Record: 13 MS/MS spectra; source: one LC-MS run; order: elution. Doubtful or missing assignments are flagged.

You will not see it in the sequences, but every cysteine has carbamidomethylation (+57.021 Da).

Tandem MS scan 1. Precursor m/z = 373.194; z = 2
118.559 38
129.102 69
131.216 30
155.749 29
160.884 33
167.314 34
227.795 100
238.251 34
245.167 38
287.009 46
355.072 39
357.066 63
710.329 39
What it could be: {"KPGNDSK": 0.60, "anything else": 0.40}
Peak labels: 129.102 y1-H2O+

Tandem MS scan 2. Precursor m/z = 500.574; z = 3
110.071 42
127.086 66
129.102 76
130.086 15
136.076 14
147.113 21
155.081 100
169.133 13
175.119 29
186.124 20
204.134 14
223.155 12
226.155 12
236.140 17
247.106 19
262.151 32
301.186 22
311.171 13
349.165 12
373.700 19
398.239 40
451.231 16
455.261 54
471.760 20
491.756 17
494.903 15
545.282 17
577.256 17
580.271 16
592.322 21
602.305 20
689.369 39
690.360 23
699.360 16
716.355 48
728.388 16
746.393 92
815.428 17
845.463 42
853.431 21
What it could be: {"GDPGPEGPSGPPGPPGK": 0.90}
Chemical formula: C65H98N18O23; Bond coverage: 5 of 16
Peak labels: 147.113 y1+; 204.134 y2+; 301.186 y3+; 398.239 y4+; 455.261 y5+; 129.102 y1-H2O+; 130.086 y1-NH3+; 186.124 y2-H2O+; 494.903 precursor-NH3+++

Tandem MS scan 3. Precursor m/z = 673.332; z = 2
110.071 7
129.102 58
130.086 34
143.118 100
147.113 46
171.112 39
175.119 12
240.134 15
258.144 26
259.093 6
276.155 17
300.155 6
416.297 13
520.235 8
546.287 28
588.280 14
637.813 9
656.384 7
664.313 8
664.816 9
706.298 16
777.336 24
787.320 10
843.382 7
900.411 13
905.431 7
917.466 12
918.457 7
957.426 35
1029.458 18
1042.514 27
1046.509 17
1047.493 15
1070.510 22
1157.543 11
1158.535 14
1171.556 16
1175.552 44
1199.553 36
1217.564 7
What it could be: {"AVEEERENLEK": 0.99}
Chemical formula: C55H92N16O23; Bond coverage: 8 of 10
Peak labels: 147.113 y1+; 276.155 y2+; 917.466 y7+; 1046.509 y8+; 1175.552 y9+; 588.280 y9++; 637.813 y10++; 171.112 b2+; 300.155 b3+; 843.382 b7+; 957.426 b8+; 1070.510 b9+; 1199.553 b10+; 129.102 y1-H2O+; 130.086 y1-NH3+; 258.144 y2-H2O+; 1157.543 y9-H2O+; 1158.535 y9-NH3+; 143.118 a2+; 1042.514 a9+; 1171.556 a10+; 664.816 precursor-NH3++; 259.093 internal-EE

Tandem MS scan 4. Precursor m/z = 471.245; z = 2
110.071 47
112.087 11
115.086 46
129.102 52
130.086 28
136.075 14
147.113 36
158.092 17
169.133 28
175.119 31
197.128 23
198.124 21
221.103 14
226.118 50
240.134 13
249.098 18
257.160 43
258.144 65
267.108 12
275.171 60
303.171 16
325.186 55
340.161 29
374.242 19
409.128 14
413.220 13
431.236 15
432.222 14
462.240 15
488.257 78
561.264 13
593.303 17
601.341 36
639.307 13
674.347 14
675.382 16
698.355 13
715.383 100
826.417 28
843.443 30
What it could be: {"[Gln->pyro-Glu]-QRLEEAGR": 0.90}
Chemical formula: C38H64N14O14; Bond coverage: 5 of 7
Peak labels: 175.119 y1+; 432.222 y4+; 561.264 y5+; 674.347 y6+; 639.307 b5+; 158.092 y1-NH3+; 462.240 precursor-H2O++; 112.087 R-NH3 immonium

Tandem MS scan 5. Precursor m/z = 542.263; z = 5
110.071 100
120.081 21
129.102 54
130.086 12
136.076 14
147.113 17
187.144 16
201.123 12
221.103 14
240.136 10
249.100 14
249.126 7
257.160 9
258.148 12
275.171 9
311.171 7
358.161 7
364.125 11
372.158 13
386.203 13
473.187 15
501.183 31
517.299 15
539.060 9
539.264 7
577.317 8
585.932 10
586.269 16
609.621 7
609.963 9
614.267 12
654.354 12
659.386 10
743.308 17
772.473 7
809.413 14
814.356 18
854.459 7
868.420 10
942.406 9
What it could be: {"[Gln->pyro-Glu]-QHDHLEAQKQEYHQAVQHLEQK": 0.99}
Chemical formula: C117H175N37O38; Bond coverage: 12 of 21
Peak labels: 147.113 y1+; 275.171 y2+; 517.299 y4+; 654.354 y5+; 249.100 b2+; 364.125 b3+; 501.183 b4+; 614.267 b5+; 743.308 b6+; 372.158 b6++; 814.356 b7+; 942.406 b8+; 585.932 b14+++; 129.102 y1-H2O+; 130.086 y1-NH3+; 257.160 y2-H2O+; 258.148 y2-NH3+; 386.203 y3-H2O+; 221.103 a2+; 473.187 a4+; 586.269 a5+; 110.071 H immonium; 136.076 Y immonium

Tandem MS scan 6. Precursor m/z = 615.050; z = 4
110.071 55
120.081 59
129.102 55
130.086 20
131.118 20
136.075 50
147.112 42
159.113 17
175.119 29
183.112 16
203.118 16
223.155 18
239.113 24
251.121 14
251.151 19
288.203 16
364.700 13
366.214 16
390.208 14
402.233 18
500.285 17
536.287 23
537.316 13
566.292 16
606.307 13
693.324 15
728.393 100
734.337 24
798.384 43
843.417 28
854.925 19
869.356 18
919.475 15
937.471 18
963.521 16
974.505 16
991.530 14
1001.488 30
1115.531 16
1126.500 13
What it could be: {"VSSVCLELYESEGKNSAKEEAK": 0.60, "anything else": 0.40}
Peak labels: 147.112 y1+; 129.102 y1-H2O+; 130.086 y1-NH3+; 159.113 a2+; 136.075 Y immonium

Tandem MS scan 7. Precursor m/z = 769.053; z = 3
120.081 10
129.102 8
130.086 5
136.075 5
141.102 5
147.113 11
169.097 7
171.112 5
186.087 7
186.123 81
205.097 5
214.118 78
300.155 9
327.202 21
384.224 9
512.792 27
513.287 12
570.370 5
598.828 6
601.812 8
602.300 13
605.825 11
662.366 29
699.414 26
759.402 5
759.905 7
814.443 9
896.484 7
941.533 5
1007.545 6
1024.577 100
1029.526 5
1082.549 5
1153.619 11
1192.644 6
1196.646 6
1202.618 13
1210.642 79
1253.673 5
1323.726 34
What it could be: {"FGAQQDTIEIPEKDLMDKAR": 0.60, "anything else": 0.40}
Peak labels: 1202.618 y10+; 601.812 y10++; 205.097 b2+; 602.300 y5-H2O+; 120.081 F immonium

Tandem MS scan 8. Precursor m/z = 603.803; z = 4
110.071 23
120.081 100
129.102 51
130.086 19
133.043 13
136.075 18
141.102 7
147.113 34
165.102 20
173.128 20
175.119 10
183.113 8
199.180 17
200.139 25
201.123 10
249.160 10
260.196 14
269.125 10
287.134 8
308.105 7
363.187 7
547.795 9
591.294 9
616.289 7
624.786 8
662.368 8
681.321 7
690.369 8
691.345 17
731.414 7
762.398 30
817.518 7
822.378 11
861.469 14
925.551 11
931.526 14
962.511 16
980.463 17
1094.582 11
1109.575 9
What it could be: {"NLERPLQAELCFNHVVESEK": 0.90}
Chemical formula: C104H166N30O34S; Bond coverage: 6 of 19
Peak labels: 147.113 y1+; 363.187 y3+; 591.294 y5+; 690.369 y6+; 624.786 y10++; 681.321 y11++; 129.102 y1-H2O+; 130.086 y1-NH3+; 200.139 a2+; 110.071 H immonium; 120.081 F immonium; 133.043 C(cam) immonium

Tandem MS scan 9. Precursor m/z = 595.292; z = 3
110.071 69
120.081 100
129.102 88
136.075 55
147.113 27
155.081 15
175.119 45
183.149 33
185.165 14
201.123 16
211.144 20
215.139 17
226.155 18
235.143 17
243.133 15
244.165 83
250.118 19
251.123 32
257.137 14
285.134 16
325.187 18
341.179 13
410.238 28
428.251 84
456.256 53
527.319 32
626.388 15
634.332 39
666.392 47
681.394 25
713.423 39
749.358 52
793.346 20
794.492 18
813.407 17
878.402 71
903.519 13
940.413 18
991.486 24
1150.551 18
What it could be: {"MFSLQHDCVPLPPSR": 0.60, "anything else": 0.40}
Peak labels: 175.119 y1+; 456.256 y4+; 666.392 y6+; 325.187 y6-NH3++; 251.123 a2+; 110.071 H immonium; 120.081 F immonium
Looks chimeric with: VEKIPGGIIEDSCVLR [z=3] - 634.332 y5+; 681.394 b7+; 749.358 y6+; 878.402 y7+; 991.486 y8+

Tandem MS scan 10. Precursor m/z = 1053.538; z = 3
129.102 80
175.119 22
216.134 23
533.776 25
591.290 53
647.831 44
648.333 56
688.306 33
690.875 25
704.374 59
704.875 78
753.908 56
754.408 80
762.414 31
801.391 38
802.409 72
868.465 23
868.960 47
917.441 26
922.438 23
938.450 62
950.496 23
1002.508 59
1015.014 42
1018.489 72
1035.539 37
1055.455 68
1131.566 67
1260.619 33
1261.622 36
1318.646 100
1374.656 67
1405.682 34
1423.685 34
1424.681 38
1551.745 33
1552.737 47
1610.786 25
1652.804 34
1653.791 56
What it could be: {"CLREEIHKDLLVTGAYEITDQSGGAGGLR": 0.99}
Chemical formula: C134H220N40O46S; Bond coverage: 16 of 28
Peak labels: 175.119 y1+; 802.409 y9+; 917.441 y10+; 1018.489 y11+; 1131.566 y12+; 1260.619 y13+; 1423.685 y14+; 1551.745 y16+; 688.306 b5+; 801.391 b6+; 938.450 b7+; 533.776 b8++; 591.290 b9++; 647.831 b10++; 704.374 b11++; 753.908 b12++; 868.465 b15++; 1405.682 y14-H2O+; 648.333 b10++ M+1; 704.875 b11++ M+1; 754.408 b12++ M+1; 868.960 b15++ M+1; 1261.622 y13+ M+1; 1424.681 y14+ M+1; 1552.737 y16+ M+1

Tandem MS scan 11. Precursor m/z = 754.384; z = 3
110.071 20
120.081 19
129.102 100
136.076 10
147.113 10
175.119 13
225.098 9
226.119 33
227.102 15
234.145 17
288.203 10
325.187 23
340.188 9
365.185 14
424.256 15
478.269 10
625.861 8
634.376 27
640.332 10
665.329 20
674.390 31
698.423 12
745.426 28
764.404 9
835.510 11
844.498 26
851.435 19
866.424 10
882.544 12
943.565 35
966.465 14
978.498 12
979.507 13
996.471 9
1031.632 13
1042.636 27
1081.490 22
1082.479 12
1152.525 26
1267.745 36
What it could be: {"QTEGKIPELLADDSVNFQTR": 0.90}
Chemical formula: C97H157N27O35; Bond coverage: 7 of 19
Peak labels: 175.119 y1+; 665.329 y5+; 764.404 y6+; 851.435 y7+; 966.465 y8+; 1081.490 y9+; 1152.525 y10+; 640.332 b6-NH3+; 866.424 b8-NH3+; 979.507 b9-NH3+; 340.188 internal-IPE; 120.081 F immonium

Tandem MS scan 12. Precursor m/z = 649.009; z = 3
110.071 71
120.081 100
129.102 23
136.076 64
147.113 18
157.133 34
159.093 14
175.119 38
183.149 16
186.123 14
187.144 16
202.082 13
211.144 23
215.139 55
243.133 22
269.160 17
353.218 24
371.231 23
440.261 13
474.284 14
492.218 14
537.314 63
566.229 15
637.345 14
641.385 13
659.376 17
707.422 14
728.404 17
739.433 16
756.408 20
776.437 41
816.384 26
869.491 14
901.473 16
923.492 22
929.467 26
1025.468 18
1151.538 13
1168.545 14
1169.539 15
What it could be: {"ASDLRDTGIFLDLMHLK": 0.90}
Chemical formula: C86H141N23O26S; Bond coverage: 6 of 16
Peak labels: 147.113 y1+; 641.385 y5+; 756.408 y6+; 869.491 y7+; 816.384 b8+; 929.467 b9+; 129.102 y1-H2O+; 901.473 a9+; 110.071 H immonium; 120.081 F immonium

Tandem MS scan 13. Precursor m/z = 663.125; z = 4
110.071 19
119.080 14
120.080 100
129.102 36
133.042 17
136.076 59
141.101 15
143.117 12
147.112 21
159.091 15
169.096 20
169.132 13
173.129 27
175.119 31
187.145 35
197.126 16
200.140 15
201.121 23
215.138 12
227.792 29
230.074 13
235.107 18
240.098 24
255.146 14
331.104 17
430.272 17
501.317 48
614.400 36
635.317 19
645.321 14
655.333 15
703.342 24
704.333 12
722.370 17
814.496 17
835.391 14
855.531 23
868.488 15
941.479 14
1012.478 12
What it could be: {"LSGGSPGVPVDKLIAEESVSLLAAALR": 0.60, "anything else": 0.40}
Peak labels: 175.119 y1+; 430.272 y4+; 501.317 y5+; 614.400 y6+; 814.496 y8+; 201.121 b2+; 655.333 b8+; 173.129 a2+

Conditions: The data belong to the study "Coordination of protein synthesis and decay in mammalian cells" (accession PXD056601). The sample under study is from Mus musculus. FASP digestion (TCEP reduction, iodoacetamide alkylation, trypsin/LysC), C18 StageTip desalting; nanoLC on 50 cm C18 column, 150 min gradient, Orbitrap Exploris 480, data-dependent HCD acquisition, label-free quantification. For digestion, trypsin was used. The spectra come from Orbitrap Exploris 480, and fragmentation was by HCD.